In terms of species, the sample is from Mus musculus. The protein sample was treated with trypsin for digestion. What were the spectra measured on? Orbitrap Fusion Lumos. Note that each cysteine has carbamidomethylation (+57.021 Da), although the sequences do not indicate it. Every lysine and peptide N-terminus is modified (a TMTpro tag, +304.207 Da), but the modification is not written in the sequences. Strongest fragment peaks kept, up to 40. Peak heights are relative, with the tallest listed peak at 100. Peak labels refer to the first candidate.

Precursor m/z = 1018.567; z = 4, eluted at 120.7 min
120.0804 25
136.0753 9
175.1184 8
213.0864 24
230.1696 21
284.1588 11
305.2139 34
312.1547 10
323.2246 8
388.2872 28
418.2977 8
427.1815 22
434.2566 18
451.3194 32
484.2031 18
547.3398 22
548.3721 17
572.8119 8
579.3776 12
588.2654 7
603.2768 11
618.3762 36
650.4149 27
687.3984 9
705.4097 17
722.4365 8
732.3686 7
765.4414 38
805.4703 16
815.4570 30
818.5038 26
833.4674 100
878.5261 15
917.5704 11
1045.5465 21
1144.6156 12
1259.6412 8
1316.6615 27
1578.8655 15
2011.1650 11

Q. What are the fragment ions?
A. 579.3776 (y2+), 650.4149 (y3+), 765.4414 (y4+), 878.5261 (y5+), 1578.8655 (y11+), 2011.1650 (y12+), 434.2566 (b1+), 547.3398 (b2+), 618.3762 (b3+), 705.4097 (b4+), 833.4674 (b5+), 1045.5465 (b7+), 1144.6156 (b8+), 1259.6412 (b9+), 1316.6615 (b10+), 687.3984 (b4-H2O+), 815.4570 (b5-H2O+), 805.4703 (a5+), 213.0864 (internal-PD), 312.1547 (internal-PDV), 427.1815 (internal-PDVD), 484.2031 (internal-PDVDG), 588.2654 (internal-PEFVD), 120.0804 (immonium F), 305.2139 (tag ion)

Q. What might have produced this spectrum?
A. ELASQPDVDGFLVGGASLKPEFVDIIN(deam)AKQ
Match probability: 0.99

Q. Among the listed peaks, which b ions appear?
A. b1, b2, b3, b4, b5, b7, b8, b9 and b10.

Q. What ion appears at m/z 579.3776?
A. The peak at m/z 579.3776 comes from y2+, that is, the last 2 residues (KQ), charge 1+.

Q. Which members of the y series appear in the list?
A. y2, y3, y4, y5, y11 and y12.

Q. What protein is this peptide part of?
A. Triosephosphate isomerase (Tpi1, P17751), residues 220 to 249.